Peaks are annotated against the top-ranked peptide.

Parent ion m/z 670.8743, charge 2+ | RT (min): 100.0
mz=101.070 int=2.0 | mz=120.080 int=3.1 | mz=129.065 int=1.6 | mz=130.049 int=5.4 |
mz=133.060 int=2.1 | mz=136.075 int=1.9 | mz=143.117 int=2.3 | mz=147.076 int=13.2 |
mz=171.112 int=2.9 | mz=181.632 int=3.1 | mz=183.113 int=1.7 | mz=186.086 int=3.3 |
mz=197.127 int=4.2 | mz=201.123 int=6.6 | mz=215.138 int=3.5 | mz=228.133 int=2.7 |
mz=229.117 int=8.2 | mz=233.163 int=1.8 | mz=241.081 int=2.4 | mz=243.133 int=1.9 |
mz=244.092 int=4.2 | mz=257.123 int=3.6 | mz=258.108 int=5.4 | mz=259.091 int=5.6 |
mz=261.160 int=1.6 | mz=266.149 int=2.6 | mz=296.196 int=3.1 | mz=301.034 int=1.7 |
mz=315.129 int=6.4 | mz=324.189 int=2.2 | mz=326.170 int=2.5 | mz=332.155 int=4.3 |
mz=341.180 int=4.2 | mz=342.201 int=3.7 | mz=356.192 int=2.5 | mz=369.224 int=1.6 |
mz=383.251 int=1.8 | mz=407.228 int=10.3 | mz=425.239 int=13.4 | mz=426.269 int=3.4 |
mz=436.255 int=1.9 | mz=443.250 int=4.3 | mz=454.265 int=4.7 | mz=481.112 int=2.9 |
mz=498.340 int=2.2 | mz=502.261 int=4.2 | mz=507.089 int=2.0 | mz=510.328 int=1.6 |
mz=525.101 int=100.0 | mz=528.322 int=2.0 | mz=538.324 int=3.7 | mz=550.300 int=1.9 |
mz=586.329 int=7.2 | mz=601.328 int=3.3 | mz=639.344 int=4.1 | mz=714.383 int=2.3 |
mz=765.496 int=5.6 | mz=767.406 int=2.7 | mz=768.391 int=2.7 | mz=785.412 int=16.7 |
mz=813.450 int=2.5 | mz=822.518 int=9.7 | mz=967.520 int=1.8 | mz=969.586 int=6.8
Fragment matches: 101.070 (immonium Q), 129.065 (y1-H2O), 130.049 (y1-NH3), 147.076 (y1), 201.123 (a2), 228.133 (internal GIG), 229.117 (b2), 257.123 (y2-H2O), 258.108 (y2-NH3), 315.129 (y3-NH3), 324.189 (b3-H2O), 332.155 (y3), 341.180 (internal PSVG), 342.201 (b3), 356.192 (internal GIGQ), 425.239 (b4-H2O), 443.250 (b4), 454.265 (internal PSVGI), 502.261 (y5), 538.324 (b5-H2O), 601.328 (y6), 767.406 (y8-H2O), 768.391 (y8-NH3), 785.412 (y8)
Possible identities:
  EVLTLPSVGIGQQ (very high, 99%)
Modifications: none
Formula: C59H101N15O20
Share of listed intensity explained: 36%
Bond coverage: 8 of 12
Measured neutral mass: 1339.734 Da
Peptide ends: one end was not made by the enzyme
Residues the ladder does not order: E1-V2, P6-S7, G9-I10, G11-Q12

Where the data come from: Species sampled: Arabidopsis thaliana. Recorded for this sample: genotype: DCS2 overexpression (YFP tag); treatment: immunoprecipitation bait DCS2 (YFP tag). Cleaved with trypsin. MS2 spectra: HCD, acquired on Orbitrap Fusion.